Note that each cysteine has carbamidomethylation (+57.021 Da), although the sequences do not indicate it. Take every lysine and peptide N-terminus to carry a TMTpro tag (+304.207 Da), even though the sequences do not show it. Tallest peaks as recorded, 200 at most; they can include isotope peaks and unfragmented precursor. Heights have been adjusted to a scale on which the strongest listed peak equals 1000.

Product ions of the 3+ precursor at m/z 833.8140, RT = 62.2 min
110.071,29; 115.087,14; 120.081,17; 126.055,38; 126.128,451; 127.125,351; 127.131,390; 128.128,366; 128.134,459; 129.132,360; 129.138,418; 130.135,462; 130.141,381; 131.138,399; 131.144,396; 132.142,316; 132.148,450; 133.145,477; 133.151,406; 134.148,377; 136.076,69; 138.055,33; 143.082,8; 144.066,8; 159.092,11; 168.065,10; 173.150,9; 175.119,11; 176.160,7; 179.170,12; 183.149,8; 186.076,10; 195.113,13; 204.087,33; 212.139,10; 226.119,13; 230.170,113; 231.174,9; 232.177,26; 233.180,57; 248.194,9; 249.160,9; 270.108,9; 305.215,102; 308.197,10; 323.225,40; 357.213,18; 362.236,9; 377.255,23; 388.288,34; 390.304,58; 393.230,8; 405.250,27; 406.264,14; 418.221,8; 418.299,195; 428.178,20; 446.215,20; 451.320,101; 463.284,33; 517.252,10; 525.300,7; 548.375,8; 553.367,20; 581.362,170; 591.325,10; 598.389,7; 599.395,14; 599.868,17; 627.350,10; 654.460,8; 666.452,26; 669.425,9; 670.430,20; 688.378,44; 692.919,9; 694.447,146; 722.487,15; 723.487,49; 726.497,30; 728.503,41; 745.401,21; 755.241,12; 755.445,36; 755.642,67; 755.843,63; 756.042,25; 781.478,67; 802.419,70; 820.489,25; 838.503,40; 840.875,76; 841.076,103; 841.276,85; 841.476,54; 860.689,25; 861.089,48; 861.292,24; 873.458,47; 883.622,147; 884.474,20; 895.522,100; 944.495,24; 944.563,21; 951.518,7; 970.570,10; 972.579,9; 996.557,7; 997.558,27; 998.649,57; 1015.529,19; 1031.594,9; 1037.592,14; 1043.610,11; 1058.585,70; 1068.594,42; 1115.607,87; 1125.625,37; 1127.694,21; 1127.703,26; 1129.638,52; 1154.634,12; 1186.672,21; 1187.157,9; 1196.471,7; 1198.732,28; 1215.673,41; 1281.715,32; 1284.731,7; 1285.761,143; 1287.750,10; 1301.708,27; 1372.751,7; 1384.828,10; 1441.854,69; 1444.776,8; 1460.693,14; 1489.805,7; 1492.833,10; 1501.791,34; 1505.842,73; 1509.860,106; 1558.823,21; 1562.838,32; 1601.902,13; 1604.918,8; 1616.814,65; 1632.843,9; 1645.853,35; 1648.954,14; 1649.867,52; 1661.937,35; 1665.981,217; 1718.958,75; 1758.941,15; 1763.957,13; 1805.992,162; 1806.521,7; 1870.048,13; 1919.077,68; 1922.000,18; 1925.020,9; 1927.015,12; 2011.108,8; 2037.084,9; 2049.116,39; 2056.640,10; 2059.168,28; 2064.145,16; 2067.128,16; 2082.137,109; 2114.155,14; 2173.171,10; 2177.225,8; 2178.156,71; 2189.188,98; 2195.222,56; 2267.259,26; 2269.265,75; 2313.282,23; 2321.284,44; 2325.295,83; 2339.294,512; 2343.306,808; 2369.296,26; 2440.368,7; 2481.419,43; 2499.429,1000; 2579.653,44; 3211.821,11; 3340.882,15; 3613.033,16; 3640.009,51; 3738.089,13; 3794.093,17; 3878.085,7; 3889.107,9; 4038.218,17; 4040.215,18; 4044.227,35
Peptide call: LYISGGYGVSAEDKK
Est. probability: 99%
Elemental formula: C95[13C]21H186N20[15N]6O33
Precursor error: -0.0 ppm
Share of listed intensity explained: 65%
Bonds covered: 14 of 14
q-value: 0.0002
Neutral mass: 2498.420 Da
Residues the ladder does not order: none
Labelled peaks: 126.128 tag reporter, 127.125 tag reporter, 127.131 tag reporter, 128.128 tag reporter, 128.134 tag reporter, 129.132 tag reporter, 129.138 tag reporter, 130.135 tag reporter, 130.141 tag reporter, 131.138 tag reporter, 131.144 tag reporter, 132.142 tag reporter, 132.148 tag reporter, 133.145 tag reporter, 133.151 tag reporter, 134.148 tag reporter, 136.076 immonium Y, 305.215 cleaved tag, 390.304 a1, 418.299 b1, 451.320 y1, 553.367 a2, 581.362 b2, 599.868 y5²⁺, 666.452 a3, 692.919 y7²⁺, 694.447 b3, 781.478 b4, 820.489 b5-H2O, 838.503 b5, 883.622 y2, 895.522 b6, 998.649 y3, 1058.585 b7, 1115.607 b8, 1127.694 y4, 1198.732 y5, 1285.761 y6, 1301.708 b10, 1372.751 b11, 1384.828 y7, 1441.854 y8, 1501.791 b12, 1604.918 y9, 1616.814 b13, 1661.937 y10, 1718.958 y11, 1805.992 y12, 1919.077 y13, 2049.116 b14, 2064.145 y14-H2O, 2082.137 y14, 2499.429 precursor

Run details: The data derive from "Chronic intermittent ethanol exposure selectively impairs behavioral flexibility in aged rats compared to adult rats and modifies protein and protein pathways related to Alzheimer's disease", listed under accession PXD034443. The sample was obtained from Rattus norvegicus. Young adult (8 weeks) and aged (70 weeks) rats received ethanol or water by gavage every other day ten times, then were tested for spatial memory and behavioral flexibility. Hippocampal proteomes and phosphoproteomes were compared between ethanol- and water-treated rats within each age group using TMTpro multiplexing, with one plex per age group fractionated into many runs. Sample conditions: material: hippocampus; time: young adult (8 weeks old at start); tmt mix: ethanol gavage and water gavage rats; fraction: 13. Digested with trypsin. Acquired on Q Exactive HF.